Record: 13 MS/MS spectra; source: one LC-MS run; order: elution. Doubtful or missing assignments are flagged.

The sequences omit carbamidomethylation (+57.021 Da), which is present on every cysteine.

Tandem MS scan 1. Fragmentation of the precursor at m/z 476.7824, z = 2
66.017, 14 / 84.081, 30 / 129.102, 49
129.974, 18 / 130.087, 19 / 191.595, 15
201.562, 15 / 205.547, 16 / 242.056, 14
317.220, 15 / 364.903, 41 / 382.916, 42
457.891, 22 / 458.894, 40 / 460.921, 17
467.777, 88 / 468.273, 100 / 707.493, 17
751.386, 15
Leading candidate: QLKEHGLK
How sure: 0.60
Not ruled out: none found
Fragment assignments:
| m/z | ion |
|---|---|
| 468.27 | p-NH3^2 |
| 467.78 | p-H2O^2 |
| 129.10 | y1-H2O |
| 84.08 | immonium K-NH3 |
| 130.09 | y1-NH3 |
| 317.22 | y3 |

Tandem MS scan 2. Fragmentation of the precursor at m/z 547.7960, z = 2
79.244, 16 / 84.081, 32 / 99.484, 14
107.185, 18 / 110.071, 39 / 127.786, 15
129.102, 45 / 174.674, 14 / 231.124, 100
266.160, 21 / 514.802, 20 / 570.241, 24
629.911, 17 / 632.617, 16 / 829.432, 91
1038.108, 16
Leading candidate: KHPVEEDLK
How sure: 0.60
Not ruled out: none found
Fragment assignments:
| m/z | ion |
|---|---|
| 829.43 | y7 |
| 129.10 | y1-H2O |
| 110.07 | immonium H |
| 84.08 | immonium K-NH3 |
| 570.24 | internal PVEED |
| 266.16 | b2 |

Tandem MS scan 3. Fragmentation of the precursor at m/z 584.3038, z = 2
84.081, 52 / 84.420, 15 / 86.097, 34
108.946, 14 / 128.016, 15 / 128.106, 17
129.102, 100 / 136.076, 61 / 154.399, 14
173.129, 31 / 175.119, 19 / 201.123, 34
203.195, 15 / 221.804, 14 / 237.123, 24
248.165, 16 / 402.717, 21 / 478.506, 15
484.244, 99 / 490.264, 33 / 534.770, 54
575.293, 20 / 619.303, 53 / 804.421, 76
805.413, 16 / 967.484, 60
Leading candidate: VTYGKEEVSR
How sure: 0.99
Not ruled out: none found
Bond coverage: 6 of 9 | Residues whose order the peaks leave open: G4-K5, E7-S9
Fragment assignments:
| m/z | ion |
|---|---|
| 484.24 | y8^2 |
| 804.42 | y7 |
| 136.08 | immonium Y |
| 967.48 | y8 |
| 534.77 | y9^2 |
| 619.30 | y5 |
| 84.08 | immonium K-NH3 |
| 201.12 | b2 |
| 490.26 | y4 |
| 173.13 | a2 |
| 402.72 | y7^2 |
| 575.29 | p-H2O^2 |
| 175.12 | y1 |

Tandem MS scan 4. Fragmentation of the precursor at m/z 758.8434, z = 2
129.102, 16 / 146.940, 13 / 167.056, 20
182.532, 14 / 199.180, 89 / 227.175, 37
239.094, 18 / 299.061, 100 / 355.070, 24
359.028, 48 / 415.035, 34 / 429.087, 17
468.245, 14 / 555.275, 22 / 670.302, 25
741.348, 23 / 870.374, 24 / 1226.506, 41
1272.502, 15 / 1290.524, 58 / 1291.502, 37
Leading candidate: IISGEM(+15.99)EADSGTYK
How sure: 0.90
Not ruled out: none found
Bond coverage: 6 of 13 | Residues whose order the peaks leave open: S3-M6, G11-K14
Fragment assignments:
| m/z | ion |
|---|---|
| 199.18 | a2 |
| 1290.52 | y12 |
| 227.18 | b2 |
| 670.30 | y6 |
| 870.37 | y8 |
| 741.35 | y7 |
| 555.28 | y5 |
| 129.10 | y1-H2O |
| 1272.50 | y12-H2O |
| 468.25 | y4 |

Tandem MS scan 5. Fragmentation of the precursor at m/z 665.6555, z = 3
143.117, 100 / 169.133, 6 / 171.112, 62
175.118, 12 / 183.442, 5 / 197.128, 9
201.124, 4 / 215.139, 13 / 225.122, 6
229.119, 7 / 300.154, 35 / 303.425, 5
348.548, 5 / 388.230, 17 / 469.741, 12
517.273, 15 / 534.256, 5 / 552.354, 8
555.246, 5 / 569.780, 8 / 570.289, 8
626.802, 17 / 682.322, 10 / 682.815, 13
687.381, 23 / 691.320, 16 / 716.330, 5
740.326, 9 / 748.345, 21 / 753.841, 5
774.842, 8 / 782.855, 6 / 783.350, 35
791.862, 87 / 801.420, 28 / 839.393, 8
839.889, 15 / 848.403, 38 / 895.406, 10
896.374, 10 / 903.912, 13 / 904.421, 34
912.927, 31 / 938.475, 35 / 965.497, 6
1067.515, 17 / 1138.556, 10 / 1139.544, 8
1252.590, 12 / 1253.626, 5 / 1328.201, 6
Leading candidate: AVELSNENAEHNGIENVR
How sure: 0.99
Not ruled out: none found
Bond coverage: 14 of 17 | Residues whose order the peaks leave open: A1-V2, G13-I14, N16-V17
Fragment assignments:
| m/z | ion |
|---|---|
| 143.12 | a2 |
| 791.86 | y14^2 |
| 171.11 | b2 |
| 848.40 | y15^2 |
| 783.35 | y14-NH3^2 |
| 300.15 | b3 |
| 938.48 | y8 |
| 912.93 | y16^2 |
| 801.42 | y7 |
| 687.38 | y6 |
| 748.35 | y13^2 |
| 626.80 | y11^2 |
| 1067.52 | y9 |
| 388.23 | y3 |
| 691.32 | y12^2 |
| 839.89 | y15-NH3^2 |
| 517.27 | y4 |
| 682.82 | y12-NH3^2 |
| 903.91 | y16-H2O^2 |
| 175.12 | y1 |
| 1252.59 | y11 |
| 469.74 | y8^2 |
| 682.32 | y12-H2O^2 |
| 1138.56 | y10 |
| 839.39 | b8-H2O |
| 569.78 | y10^2 |
| 229.12 | internal VE |
| 782.86 | y14-H2O^2 |
| 534.26 | y9^2 |
| 201.12 | internal LS |

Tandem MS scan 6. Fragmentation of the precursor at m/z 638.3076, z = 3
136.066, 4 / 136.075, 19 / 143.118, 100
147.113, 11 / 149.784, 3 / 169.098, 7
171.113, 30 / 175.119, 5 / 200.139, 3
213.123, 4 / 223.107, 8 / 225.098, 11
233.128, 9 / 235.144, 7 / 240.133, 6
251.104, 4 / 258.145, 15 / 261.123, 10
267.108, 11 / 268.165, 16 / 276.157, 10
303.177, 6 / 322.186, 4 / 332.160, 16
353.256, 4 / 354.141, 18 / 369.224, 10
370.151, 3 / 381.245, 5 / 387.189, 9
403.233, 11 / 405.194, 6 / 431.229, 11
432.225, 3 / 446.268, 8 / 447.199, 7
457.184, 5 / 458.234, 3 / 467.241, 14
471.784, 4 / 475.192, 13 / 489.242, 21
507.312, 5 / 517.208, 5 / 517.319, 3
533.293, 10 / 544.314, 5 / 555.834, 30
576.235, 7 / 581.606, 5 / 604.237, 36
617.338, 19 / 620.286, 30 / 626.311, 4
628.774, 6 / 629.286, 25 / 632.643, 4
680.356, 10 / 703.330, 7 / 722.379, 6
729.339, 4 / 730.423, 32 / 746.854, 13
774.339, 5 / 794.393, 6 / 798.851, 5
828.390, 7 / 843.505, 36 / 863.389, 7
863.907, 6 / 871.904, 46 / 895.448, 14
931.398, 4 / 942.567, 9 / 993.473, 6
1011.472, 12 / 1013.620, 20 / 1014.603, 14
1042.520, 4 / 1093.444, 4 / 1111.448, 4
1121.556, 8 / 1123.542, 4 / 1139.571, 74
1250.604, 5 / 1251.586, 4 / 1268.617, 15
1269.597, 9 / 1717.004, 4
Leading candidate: AVSYSHEPFTNFKEEK
How sure: 0.99
Not ruled out: none found
Bond coverage: 14 of 15 | Residues whose order the peaks leave open: A1-V2
Fragment assignments:
| m/z | ion |
|---|---|
| 143.12 | a2 |
| 1139.57 | y9 |
| 871.90 | y14^2 |
| 171.11 | b2 |
| 136.08 | immonium Y |
| 354.14 | internal SHE |
| 258.15 | b3 |
| 1268.62 | y10 |
| 895.45 | y7 |
| 475.19 | internal SYSH |
| 746.85 | y12^2 |
| 225.10 | internal SH |
| 267.11 | internal HE |
| 147.11 | y1 |
| 533.29 | y4 |
| 680.36 | y5 |
| 276.16 | y2 |
| 387.19 | y3-H2O |
| 1121.56 | y9-H2O |
| 223.11 | internal SY-CO |
| 703.33 | y11^2 |
| 828.39 | y13^2 |
| 863.39 | y14-NH3^2 |
| 240.13 | b3-H2O |
| 794.39 | y6 |
| 405.19 | y3 |
| 581.61 | y14^3 |
| 774.34 | b7 |
| 1250.60 | y10-H2O |
| 251.10 | internal SY |
| 1251.59 | y10-NH3 |
| 1042.52 | y8 |
Further peaks fit a co-eluting peptide: YPAVILKGEGAR, charge 2, m/z 637.37; its peaks: y1 175.12, b2 261.12, y3 303.18, b3 332.16, b4 431.23, y5 489.24, b5 544.31, y6 617.34, y7 730.42, y8 843.51, y9 942.57

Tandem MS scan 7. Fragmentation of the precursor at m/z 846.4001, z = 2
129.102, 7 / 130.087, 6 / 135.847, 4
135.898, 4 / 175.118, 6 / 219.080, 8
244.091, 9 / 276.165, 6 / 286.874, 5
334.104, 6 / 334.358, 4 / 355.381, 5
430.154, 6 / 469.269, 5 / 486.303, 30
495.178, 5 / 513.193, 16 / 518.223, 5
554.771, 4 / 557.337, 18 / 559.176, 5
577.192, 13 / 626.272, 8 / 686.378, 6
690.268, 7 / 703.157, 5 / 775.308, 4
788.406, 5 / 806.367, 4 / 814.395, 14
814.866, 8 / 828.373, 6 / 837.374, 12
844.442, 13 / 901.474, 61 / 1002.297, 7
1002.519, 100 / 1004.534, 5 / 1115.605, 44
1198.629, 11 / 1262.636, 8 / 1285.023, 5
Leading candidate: GDADAM(+15.99)ITGGTEAPLTR
How sure: 0.99
Not ruled out: none found
Bond coverage: 11 of 16 | Residues whose order the peaks leave open: G1-A3, D4-A5, G10-T11, P14-L15
Fragment assignments:
| m/z | ion |
|---|---|
| 1002.52 | y10 |
| 901.47 | y9 |
| 1115.61 | y11 |
| 486.30 | y4 |
| 557.34 | y5 |
| 513.19 | b6-CH4SO |
| 814.40 | p-CH4SO^2 |
| 577.19 | b6 |
| 844.44 | y8 |
| 837.37 | p-H2O^2 |
| 1198.63 | y12-CH4SO |
| 244.09 | b3 |
| 1262.64 | y12 |
| 219.08 | internal AM(+15.99) |
| 626.27 | b7-CH4SO |
| 690.27 | b7 |
| 175.12 | y1 |
| 686.38 | y6 |
| 276.17 | y2 |
| 430.15 | b5 |
| 334.10 | internal DAM(+15.99) |
| 559.18 | b6-H2O |
| 469.27 | y4-NH3 |

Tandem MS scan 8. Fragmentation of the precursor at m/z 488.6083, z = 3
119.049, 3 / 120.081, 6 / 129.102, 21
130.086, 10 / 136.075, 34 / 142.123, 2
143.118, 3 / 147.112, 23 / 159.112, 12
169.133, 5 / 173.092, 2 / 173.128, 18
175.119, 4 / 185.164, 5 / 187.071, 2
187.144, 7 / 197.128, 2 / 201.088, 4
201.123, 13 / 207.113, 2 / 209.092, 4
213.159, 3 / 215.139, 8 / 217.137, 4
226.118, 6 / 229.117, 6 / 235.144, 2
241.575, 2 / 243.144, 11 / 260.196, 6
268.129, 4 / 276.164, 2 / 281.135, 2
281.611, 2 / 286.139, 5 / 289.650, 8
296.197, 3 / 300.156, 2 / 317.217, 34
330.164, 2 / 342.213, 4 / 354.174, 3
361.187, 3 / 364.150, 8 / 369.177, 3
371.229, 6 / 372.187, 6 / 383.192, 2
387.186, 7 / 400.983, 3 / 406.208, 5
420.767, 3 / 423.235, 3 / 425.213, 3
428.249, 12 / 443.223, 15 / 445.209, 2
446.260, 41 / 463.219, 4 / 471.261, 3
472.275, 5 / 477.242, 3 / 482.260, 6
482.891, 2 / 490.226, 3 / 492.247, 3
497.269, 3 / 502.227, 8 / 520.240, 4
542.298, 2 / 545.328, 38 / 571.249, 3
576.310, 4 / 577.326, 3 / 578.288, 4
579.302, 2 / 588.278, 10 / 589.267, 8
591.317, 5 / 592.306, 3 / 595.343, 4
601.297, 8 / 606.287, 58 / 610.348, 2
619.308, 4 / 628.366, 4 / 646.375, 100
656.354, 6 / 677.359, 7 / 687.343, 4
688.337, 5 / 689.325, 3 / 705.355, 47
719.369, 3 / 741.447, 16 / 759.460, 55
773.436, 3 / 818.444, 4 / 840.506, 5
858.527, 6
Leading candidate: AETYLKQAIEIGK
How sure: 0.85
Not ruled out: none found
Bond coverage: 4 of 12 | Residues whose order the peaks leave open: A1-E2, T3-I9, I11-G12
Fragment assignments:
| m/z | ion |
|---|---|
| 446.26 | y4 |
| 317.22 | y3 |
| 136.08 | immonium Y |
| 147.11 | y1 |
| 129.10 | y1-H2O |
| 159.11 | y3^2 |
| 428.25 | y4-H2O |
| 130.09 | y1-NH3 |
| 201.09 | b2 |
| 173.09 | a2 |

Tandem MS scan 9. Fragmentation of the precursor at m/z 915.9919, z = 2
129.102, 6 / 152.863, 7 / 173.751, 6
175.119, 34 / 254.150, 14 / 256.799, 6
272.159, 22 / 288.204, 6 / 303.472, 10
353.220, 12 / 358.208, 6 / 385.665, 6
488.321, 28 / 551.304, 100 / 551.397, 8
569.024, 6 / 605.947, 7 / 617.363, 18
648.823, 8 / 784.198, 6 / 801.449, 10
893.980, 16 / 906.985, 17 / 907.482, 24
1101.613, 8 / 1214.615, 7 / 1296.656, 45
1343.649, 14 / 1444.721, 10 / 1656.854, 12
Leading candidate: VATVFPDARQEEISIR
How sure: 0.90
Not ruled out: none found
Bond coverage: 6 of 15 | Residues whose order the peaks leave open: V1-T3, V4-D7, A8-E11, I13-S14
Fragment assignments:
| m/z | ion |
|---|---|
| 551.30 | y9^2 |
| 1296.66 | y11-NH3 |
| 175.12 | y1 |
| 488.32 | y4 |
| 907.48 | p-NH3^2 |
| 272.16 | b3 |
| 617.36 | y5 |
| 906.99 | p-H2O^2 |
| 1343.65 | b12 |
| 254.15 | b3-H2O |
| 353.22 | b4-H2O |
| 1656.85 | b15 |
| 648.82 | y11-NH3^2 |
| 1101.61 | y9 |
| 1214.62 | b11 |
| 288.20 | y2 |
| 358.21 | y3-NH3 |

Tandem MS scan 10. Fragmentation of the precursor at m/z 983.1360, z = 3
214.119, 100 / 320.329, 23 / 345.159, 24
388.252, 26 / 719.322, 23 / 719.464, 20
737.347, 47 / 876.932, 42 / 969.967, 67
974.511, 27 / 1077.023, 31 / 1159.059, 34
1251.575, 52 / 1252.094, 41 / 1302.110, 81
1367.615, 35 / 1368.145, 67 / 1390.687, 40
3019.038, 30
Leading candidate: NVMTGEYTIWAYQHSYTKGEAEGLAK
How sure: 0.90
Not ruled out: none found
Bond coverage: 8 of 25 | Residues whose order the peaks leave open: N1-V2, G5-Y7, T8-I9, A11-Q13, H14-E22, G23-K26
Fragment assignments:
| m/z | ion |
|---|---|
| 214.12 | b2 |
| 1302.11 | y23^2 |
| 969.97 | y17^2 |
| 1251.58 | y22^2 |
| 876.93 | y16^2 |
| 1390.69 | y13 |
| 1367.62 | y24^2 |
| 1077.02 | y19^2 |
| 388.25 | y4 |
| 345.16 | b3 |

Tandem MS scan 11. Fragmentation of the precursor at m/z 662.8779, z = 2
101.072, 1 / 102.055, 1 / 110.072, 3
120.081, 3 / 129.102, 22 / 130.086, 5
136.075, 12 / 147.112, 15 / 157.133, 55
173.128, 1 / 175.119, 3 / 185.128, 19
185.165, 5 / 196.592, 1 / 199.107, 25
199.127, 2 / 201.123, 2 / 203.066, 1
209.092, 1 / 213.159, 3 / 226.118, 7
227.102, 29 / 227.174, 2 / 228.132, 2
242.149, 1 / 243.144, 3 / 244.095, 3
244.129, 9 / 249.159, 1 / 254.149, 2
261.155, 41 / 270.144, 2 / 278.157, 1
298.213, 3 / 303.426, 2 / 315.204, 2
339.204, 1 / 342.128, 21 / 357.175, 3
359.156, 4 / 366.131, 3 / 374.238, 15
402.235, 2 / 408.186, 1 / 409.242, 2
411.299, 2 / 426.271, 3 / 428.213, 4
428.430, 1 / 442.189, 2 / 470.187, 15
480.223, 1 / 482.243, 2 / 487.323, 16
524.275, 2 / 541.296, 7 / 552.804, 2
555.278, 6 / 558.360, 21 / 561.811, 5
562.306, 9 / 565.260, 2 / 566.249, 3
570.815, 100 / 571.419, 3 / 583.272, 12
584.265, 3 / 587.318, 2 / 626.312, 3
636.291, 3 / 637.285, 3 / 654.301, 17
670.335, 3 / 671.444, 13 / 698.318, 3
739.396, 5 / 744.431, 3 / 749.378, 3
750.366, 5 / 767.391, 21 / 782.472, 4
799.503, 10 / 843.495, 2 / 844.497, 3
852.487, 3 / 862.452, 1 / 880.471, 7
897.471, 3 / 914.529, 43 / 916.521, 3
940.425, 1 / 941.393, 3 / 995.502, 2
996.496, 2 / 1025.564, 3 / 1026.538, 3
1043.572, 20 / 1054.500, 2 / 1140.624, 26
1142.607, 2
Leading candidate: ALPEDQLALINK
How sure: 0.99
Not ruled out: none found
Bond coverage: 10 of 11 | Residues whose order the peaks leave open: A1-L2
Fragment assignments:
| m/z | ion |
|---|---|
| 570.82 | y10^2 |
| 157.13 | a2 |
| 914.53 | y8 |
| 261.16 | y2 |
| 227.10 | internal PE |
| 1140.62 | y10 |
| 199.11 | internal PE-CO |
| 129.10 | y1-H2O |
| 558.36 | y5 |
| 342.13 | internal PED |
| 767.39 | b7 |
| 1043.57 | y9 |
| 185.13 | b2 |
| 487.32 | y4 |
| 470.19 | internal PEDQ |
| 374.24 | y3 |
| 147.11 | y1 |
| 671.44 | y6 |
| 583.27 | internal PEDQL |
| 799.50 | y7 |
| 562.31 | y10-NH3^2 |
| 244.13 | y2-NH3 |
| 130.09 | y1-NH3 |
| 561.81 | y10-H2O^2 |
| 750.37 | b7-NH3 |
| 739.40 | a7 |
| 428.21 | internal DQLA |
| 782.47 | y7-NH3 |
| 243.14 | y2-H2O |
| 1026.54 | y9-NH3 |
| 1025.56 | y9-H2O |
| 298.21 | internal LAL |
| 426.27 | internal QLAL |
| 749.38 | b7-H2O |
| 357.18 | internal DQL |
| 637.29 | b6-NH3 |
| 228.13 | internal IN |
| 227.17 | internal LI |
| 209.09 | internal PE-H2O |
| 102.06 | immonium E |
| 242.15 | internal QL |
| 101.07 | immonium Q |

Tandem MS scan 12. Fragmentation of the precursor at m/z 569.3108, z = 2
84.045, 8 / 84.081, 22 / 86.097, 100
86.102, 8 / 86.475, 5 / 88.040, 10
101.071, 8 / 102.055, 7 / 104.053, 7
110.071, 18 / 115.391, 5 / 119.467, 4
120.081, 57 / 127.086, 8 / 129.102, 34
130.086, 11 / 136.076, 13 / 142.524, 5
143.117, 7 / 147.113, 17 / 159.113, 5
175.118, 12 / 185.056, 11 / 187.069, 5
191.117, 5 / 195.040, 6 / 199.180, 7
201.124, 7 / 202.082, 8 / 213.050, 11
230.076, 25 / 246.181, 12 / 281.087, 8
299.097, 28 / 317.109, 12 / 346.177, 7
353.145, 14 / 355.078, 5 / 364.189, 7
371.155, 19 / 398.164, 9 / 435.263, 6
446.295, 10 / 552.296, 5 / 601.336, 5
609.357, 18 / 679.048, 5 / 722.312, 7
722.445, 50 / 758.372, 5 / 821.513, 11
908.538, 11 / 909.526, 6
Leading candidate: DNSVLYSIVK
How sure: 0.99
Not ruled out: none found
Bond coverage: 7 of 9 | Residues whose order the peaks leave open: D1-N2, S7-I8
Fragment assignments:
| m/z | ion |
|---|---|
| 86.10 | immonium L/I |
| 722.45 | y6 |
| 129.10 | y1-H2O |
| 299.10 | b3-H2O |
| 230.08 | b2 |
| 84.08 | immonium K-NH3 |
| 609.36 | y5 |
| 147.11 | y1 |
| 136.08 | immonium Y |
| 317.11 | b3 |
| 246.18 | y2 |
| 130.09 | y1-NH3 |
| 821.51 | y7 |
| 213.05 | b2-NH3 |
| 908.54 | y8 |
| 88.04 | a1 |
| 446.30 | y4 |
| 398.16 | b4-H2O |
| 202.08 | a2 |
| 346.18 | internal LYS-H2O |
| 364.19 | internal LYS |
| 201.12 | internal SI |

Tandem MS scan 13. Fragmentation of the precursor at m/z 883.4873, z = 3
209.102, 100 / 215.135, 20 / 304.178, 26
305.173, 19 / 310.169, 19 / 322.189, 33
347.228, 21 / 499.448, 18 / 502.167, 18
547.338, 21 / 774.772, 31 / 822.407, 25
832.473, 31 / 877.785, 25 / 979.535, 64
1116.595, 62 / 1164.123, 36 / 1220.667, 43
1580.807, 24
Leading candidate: HAIGLQSDGGKEILIHFGIDTVSLK
How sure: 0.90
Not ruled out: none found
Bond coverage: 8 of 24 | Residues whose order the peaks leave open: H1-A2, G4-D8, G9-I15, G18-D20, T21-V22, S23-K25
Fragment assignments:
| m/z | ion |
|---|---|
| 209.10 | b2 |
| 979.54 | y9 |
| 1116.60 | y10 |
| 1220.67 | y23^2 |
| 1164.12 | y22^2 |
| 322.19 | b3 |
| 832.47 | y8 |
| 304.18 | b3-H2O |
| 822.41 | b8 |
| 547.34 | y5 |
| 347.23 | y3 |
| 215.14 | y4-NH3^2 |

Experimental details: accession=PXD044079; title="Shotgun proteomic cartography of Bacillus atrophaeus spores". The analysed material came from Bacillus atrophaeus ATCC 9372. Sample details: strain: ATCC 9372; material: spores; extract: SDS-PAGE single band, trypsin digest. The enzyme used for digestion was trypsin. Instrument of acquisition: Q Exactive HF.